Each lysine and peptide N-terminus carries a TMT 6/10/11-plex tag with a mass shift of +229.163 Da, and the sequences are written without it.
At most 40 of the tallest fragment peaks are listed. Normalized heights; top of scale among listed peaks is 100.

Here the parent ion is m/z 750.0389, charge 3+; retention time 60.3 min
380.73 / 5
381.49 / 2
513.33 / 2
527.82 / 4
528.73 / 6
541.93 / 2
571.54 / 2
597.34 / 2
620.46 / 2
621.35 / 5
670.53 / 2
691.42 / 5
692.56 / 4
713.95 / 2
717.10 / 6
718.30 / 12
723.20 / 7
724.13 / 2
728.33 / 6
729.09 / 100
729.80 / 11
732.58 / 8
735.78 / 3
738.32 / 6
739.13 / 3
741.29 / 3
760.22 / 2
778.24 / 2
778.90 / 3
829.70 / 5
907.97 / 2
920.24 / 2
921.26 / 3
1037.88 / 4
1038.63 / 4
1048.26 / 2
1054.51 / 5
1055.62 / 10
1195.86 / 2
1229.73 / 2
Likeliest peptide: ENM(+15.99)ASLQSSPQHQELFR picked at isotope +1
Probability: 85%
Explained intensity: 9%
Bond coverage: 5 of 16
Protein's organism: Mus musculus
Fragment ions: 527.82: y8++, 620.46: b3, 691.42: b4, 735.78: y12++, 829.70: y6, 1054.51: y8

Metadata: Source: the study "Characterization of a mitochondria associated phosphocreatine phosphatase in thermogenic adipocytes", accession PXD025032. Species: Mus musculus. Protease for the digest: trypsin. Fragmentation was carried out by CID, with Orbitrap Fusion Lumos as the instrument. Fragment m/z values are accurate only to about 0.5.